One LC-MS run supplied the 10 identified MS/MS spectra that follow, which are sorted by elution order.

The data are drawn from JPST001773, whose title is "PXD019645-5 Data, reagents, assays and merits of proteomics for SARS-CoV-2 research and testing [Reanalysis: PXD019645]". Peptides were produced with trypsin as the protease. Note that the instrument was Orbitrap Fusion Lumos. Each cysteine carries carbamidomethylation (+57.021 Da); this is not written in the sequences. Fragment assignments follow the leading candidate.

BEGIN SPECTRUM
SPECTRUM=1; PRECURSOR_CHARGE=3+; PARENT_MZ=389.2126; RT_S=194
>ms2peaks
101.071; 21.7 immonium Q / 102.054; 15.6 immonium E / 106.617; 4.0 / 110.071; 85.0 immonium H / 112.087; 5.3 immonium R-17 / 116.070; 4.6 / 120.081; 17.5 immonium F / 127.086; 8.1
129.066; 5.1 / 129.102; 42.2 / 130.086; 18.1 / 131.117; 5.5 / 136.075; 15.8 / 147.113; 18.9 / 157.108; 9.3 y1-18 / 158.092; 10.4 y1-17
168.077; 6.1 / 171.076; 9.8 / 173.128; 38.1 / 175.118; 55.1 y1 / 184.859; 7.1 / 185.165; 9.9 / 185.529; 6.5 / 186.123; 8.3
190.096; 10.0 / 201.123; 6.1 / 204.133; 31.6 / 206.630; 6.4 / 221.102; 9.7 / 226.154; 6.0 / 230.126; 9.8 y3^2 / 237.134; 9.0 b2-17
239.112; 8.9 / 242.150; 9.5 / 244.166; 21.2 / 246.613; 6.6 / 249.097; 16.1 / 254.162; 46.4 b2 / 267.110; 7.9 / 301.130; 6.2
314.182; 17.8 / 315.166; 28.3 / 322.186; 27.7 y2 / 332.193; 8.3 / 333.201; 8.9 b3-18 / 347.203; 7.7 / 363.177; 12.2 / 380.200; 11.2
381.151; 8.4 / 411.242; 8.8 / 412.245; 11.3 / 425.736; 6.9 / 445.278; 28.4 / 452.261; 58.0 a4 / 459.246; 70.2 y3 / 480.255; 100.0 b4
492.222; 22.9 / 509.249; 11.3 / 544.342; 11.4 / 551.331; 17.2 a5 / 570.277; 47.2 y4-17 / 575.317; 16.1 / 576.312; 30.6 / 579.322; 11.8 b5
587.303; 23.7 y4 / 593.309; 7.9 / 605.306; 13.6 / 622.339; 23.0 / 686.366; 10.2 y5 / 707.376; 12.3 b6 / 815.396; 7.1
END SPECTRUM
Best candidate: RPPEVQHFR (prob. 0.99)
Elemental formula: C52H80N18O13
Bonds covered: 6 of 8
Order not shown by the fragments: R1-P2, P3-E4

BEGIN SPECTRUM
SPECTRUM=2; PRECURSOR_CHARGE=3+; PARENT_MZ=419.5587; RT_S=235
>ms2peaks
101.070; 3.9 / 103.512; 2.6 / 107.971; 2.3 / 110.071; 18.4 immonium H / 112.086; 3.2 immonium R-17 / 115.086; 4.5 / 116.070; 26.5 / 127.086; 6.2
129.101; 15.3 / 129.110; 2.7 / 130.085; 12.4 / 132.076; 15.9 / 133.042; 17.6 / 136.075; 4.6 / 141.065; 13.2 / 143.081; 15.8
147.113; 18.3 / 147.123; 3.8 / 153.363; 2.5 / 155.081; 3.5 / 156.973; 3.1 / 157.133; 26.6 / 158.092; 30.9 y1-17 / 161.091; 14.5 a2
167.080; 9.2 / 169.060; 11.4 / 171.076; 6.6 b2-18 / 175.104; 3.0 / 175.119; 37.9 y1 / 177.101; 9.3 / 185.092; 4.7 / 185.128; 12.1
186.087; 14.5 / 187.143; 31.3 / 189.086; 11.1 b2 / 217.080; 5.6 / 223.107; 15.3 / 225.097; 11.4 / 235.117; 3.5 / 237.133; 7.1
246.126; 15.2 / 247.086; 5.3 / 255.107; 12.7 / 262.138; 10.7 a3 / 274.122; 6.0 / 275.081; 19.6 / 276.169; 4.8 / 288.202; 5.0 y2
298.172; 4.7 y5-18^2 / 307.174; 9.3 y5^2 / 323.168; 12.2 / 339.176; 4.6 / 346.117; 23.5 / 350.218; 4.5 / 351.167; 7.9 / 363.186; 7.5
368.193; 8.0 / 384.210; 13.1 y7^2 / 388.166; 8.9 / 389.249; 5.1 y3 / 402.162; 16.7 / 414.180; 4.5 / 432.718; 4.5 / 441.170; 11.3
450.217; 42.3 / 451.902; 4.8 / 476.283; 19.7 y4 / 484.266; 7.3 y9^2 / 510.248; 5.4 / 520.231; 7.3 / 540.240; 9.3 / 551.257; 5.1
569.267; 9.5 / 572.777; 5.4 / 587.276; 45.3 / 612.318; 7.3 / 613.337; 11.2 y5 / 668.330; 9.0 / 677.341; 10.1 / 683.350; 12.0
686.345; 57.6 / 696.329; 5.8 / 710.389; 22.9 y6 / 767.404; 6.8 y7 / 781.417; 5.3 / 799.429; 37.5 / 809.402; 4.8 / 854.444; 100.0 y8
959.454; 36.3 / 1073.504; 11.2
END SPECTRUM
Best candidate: STTLSGPHSTIR (prob. 0.99)
Elemental formula: C52H89N17O19
Bonds covered: 10 of 11
Order not shown by the fragments: S1-T2

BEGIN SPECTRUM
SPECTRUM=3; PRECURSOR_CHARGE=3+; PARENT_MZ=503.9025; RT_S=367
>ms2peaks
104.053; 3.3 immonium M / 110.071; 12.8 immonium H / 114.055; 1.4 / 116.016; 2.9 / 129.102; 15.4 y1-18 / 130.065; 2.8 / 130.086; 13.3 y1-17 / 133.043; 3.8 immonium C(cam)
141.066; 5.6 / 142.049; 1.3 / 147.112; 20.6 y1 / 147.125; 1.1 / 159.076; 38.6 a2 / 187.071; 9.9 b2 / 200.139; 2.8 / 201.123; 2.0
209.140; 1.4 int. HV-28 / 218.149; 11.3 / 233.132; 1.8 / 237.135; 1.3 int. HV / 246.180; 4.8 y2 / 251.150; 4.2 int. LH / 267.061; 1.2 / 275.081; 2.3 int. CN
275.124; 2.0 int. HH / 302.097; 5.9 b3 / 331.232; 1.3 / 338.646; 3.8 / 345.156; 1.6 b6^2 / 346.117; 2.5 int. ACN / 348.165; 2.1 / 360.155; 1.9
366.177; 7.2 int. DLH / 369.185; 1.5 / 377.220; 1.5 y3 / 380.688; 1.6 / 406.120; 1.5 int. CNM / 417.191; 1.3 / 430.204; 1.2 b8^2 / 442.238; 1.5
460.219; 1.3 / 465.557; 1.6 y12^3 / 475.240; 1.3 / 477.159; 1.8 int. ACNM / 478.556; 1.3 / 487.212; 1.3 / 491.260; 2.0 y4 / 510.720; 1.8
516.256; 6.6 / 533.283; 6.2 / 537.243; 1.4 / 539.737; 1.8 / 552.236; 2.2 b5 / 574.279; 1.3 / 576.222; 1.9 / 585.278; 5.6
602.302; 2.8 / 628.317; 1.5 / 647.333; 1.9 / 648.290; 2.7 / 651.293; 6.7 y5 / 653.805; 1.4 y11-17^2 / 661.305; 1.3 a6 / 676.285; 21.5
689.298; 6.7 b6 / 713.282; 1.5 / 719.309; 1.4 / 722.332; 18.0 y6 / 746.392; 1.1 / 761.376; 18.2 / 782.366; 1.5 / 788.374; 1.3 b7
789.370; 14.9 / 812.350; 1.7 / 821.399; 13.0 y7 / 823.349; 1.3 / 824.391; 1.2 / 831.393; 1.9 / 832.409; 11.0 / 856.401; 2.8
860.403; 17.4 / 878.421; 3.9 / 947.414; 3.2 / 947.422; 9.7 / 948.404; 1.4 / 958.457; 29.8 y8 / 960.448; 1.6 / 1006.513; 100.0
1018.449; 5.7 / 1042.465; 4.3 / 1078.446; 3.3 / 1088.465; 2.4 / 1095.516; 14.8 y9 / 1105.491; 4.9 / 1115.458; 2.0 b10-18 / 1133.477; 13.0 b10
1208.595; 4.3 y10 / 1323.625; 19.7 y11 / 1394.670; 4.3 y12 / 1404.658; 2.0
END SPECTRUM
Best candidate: DADLHHVACNMVK (prob. 0.99)
Elemental formula: C62H100N20O20S2
Bonds covered: 12 of 12
Order not shown by the fragments: none

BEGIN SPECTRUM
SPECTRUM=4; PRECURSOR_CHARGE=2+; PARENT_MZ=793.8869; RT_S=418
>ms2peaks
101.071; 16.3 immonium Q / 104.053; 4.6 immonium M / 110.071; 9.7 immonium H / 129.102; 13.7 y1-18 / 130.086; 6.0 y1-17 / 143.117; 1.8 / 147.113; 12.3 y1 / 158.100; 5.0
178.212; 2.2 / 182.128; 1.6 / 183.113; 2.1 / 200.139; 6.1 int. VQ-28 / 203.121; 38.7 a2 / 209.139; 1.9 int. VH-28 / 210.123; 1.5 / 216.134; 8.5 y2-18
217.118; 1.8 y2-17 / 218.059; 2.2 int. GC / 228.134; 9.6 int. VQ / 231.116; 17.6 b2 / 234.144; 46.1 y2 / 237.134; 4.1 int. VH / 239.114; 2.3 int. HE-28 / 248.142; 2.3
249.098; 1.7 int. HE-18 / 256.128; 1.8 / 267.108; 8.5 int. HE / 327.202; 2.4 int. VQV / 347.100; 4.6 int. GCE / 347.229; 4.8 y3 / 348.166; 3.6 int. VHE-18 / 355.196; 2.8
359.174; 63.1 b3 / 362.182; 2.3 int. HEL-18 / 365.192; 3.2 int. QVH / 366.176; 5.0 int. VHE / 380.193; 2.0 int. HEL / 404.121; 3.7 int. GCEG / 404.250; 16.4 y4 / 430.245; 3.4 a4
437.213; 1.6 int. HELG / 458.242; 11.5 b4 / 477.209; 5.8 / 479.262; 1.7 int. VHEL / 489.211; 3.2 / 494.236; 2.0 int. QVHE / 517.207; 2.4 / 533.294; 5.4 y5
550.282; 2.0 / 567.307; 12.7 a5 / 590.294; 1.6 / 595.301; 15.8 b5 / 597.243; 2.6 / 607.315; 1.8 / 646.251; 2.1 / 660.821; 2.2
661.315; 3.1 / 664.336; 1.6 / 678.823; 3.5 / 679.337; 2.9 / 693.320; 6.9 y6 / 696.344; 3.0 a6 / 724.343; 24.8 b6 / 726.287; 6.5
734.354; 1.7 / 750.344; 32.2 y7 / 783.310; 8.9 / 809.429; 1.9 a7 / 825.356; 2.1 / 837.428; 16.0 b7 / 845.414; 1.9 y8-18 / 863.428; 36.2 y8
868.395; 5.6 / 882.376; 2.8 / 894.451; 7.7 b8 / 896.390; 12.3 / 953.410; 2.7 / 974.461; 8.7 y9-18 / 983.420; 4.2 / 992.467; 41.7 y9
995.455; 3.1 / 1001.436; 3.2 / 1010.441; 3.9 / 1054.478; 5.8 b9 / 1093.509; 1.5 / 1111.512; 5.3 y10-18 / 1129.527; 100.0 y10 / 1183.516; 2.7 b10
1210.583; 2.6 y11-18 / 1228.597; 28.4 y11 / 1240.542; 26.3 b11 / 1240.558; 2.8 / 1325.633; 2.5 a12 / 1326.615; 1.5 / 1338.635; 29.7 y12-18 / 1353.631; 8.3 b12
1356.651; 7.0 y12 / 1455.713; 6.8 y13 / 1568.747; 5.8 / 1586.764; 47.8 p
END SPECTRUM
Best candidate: MVQVHELGCEGISK (prob. 0.99)
Elemental formula: C66H111N19O22S2
Bonds covered: 13 of 13
Order not shown by the fragments: none

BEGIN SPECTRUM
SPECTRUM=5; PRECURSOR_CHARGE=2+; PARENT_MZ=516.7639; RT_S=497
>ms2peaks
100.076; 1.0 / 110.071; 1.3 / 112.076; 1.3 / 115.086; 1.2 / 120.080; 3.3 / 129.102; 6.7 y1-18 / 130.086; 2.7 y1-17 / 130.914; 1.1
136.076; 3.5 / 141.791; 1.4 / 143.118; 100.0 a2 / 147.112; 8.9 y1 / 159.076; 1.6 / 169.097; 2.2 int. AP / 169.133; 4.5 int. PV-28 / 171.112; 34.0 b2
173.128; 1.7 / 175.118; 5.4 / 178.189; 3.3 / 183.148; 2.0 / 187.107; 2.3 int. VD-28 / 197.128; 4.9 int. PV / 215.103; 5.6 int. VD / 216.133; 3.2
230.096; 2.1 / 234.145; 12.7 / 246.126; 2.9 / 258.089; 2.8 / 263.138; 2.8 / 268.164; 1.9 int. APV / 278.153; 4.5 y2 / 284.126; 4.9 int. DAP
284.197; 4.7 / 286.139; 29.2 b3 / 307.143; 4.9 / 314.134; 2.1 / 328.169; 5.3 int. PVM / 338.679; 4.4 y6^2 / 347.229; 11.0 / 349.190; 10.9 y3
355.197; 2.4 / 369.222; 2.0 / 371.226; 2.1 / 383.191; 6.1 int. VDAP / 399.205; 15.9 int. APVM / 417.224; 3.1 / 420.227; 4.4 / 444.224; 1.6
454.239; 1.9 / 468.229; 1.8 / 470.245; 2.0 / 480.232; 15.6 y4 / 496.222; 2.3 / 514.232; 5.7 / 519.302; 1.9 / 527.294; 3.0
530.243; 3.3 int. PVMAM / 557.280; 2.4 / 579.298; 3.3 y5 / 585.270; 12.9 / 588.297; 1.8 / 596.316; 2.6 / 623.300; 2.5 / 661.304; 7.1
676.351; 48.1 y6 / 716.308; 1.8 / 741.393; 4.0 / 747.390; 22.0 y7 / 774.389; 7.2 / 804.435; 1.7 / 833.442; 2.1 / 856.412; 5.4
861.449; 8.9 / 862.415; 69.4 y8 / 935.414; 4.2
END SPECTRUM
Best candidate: AVDAPVMAMK (prob. 0.99)
Elemental formula: C44H77N11O13S2
Bonds covered: 8 of 9
Order not shown by the fragments: A1-V2

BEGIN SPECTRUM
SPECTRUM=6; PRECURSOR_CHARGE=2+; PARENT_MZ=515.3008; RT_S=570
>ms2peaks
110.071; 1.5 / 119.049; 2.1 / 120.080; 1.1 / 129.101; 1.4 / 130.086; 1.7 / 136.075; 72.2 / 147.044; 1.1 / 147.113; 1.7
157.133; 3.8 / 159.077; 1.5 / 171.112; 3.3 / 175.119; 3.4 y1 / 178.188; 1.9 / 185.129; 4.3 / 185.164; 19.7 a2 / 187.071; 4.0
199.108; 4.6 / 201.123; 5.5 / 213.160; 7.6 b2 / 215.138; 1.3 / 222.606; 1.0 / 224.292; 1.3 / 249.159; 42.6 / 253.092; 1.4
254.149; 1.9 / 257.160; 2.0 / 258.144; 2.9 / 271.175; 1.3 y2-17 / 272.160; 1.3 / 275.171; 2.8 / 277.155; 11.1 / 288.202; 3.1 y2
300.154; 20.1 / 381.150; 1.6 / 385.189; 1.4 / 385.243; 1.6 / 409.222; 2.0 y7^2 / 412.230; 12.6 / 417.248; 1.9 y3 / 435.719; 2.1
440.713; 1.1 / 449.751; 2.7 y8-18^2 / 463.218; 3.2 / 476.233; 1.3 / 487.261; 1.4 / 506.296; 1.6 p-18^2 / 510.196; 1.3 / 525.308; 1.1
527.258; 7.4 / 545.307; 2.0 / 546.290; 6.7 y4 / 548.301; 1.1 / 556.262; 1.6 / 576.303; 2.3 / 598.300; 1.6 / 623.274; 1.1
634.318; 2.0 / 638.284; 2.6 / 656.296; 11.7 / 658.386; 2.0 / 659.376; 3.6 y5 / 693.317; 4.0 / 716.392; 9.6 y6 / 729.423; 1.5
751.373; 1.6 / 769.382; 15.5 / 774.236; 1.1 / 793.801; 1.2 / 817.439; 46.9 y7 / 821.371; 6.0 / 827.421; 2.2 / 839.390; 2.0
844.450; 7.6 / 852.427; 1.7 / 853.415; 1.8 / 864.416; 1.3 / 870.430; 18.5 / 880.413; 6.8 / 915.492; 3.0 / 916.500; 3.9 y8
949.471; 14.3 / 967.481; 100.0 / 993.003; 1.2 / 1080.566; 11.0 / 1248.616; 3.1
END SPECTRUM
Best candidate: LVTGIEELR (prob. 0.99)
Elemental formula: C45H80N12O15
Bonds covered: 8 of 8
Order not shown by the fragments: none

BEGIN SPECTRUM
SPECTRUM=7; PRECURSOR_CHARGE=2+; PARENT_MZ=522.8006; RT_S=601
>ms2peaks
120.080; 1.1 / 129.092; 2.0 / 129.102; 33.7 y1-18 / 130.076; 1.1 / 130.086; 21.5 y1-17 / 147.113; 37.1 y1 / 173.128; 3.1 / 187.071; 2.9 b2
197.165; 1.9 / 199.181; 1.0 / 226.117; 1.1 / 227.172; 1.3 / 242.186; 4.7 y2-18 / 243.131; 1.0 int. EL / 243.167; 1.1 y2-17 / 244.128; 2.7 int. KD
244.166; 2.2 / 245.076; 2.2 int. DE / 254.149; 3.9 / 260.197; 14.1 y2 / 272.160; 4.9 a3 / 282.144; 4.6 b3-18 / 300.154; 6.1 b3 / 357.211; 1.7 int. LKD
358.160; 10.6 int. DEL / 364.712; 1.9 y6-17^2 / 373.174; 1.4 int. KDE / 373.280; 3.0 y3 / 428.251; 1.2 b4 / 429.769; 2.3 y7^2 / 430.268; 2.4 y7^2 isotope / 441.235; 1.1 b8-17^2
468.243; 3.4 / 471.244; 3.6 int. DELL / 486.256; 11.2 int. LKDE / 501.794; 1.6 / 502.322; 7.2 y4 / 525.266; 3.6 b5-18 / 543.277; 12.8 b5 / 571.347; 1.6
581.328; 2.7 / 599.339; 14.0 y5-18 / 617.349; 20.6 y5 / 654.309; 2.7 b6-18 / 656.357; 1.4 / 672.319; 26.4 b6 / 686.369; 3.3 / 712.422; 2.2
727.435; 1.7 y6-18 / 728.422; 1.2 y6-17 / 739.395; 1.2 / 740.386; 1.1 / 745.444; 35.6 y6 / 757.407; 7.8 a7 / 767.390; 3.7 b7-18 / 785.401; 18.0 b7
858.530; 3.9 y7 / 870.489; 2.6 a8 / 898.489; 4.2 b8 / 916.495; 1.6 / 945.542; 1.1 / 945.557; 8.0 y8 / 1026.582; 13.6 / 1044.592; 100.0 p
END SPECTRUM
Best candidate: [+42.0106]-GSLKDELLK (prob. 0.99)
Elemental formula: C46H81N11O16
Bonds covered: 8 of 8
Order not shown by the fragments: none

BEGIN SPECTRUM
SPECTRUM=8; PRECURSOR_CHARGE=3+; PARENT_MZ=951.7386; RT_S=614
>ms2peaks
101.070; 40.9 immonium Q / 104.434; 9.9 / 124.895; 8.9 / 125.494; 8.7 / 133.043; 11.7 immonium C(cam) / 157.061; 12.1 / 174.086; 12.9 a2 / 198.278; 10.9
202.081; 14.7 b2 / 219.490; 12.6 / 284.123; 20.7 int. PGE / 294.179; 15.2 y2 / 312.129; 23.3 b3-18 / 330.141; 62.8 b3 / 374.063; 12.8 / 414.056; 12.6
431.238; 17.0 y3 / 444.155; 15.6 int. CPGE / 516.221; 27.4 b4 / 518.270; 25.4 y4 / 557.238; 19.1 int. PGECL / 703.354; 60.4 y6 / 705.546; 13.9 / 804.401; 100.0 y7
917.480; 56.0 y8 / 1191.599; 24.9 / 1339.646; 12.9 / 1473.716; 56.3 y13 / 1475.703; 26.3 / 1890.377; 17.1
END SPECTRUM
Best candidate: NSQWVCSNEDCPGECLITGQSHFK (prob. 0.90)
Elemental formula: C118H177N35O42S3
Bonds covered: 10 of 23
Order not shown by the fragments: N1-S2, V5-C11, P12-L16, G19-Q20, F23-K24

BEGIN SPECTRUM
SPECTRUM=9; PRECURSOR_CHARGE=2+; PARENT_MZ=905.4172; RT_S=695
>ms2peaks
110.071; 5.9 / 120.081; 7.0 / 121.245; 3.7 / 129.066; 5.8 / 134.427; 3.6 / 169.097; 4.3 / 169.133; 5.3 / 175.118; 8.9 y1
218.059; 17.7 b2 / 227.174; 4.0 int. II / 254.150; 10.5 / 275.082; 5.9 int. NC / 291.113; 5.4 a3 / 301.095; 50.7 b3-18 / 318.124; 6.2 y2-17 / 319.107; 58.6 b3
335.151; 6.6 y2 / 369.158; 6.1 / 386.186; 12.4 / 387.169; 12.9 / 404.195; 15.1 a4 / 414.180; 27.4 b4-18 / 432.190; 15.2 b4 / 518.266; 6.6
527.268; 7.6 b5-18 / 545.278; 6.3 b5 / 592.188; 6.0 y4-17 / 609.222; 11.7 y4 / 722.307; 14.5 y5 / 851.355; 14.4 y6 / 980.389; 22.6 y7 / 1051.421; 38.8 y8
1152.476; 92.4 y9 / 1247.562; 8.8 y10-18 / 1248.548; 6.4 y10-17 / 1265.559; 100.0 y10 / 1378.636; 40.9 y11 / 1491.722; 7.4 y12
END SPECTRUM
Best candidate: CGTIILTAEELNCCR (prob. 0.99)
Elemental formula: C72H124N22O26S3
Bonds covered: 12 of 14
Order not shown by the fragments: C1-G2, N12-C13

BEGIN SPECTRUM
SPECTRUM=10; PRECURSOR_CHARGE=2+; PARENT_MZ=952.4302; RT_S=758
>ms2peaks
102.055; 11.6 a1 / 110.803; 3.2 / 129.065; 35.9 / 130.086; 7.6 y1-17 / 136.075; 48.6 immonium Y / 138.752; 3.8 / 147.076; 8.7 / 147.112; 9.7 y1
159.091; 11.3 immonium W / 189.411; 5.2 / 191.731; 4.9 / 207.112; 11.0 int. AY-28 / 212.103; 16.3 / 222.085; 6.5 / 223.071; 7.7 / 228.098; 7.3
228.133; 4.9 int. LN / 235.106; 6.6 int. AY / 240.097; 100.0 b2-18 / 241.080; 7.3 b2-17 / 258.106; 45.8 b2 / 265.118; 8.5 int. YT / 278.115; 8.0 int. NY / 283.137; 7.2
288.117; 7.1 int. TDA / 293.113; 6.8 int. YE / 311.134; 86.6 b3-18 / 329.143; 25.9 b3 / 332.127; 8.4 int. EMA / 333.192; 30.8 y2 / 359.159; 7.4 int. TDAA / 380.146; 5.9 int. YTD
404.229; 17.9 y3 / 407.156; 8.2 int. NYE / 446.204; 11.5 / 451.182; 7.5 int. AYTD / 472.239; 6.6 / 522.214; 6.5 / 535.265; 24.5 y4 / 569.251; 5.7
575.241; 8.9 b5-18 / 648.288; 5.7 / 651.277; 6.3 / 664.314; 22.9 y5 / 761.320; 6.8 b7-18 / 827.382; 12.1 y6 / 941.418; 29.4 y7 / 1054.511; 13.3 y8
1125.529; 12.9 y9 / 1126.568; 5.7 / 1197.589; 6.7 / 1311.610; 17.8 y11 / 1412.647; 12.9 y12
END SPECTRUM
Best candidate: EQAYTDAALNYEMAWK (prob. 0.99)
Elemental formula: C85H122N20O28S
Bonds covered: 13 of 15
Order not shown by the fragments: E1-Q2, D6-A7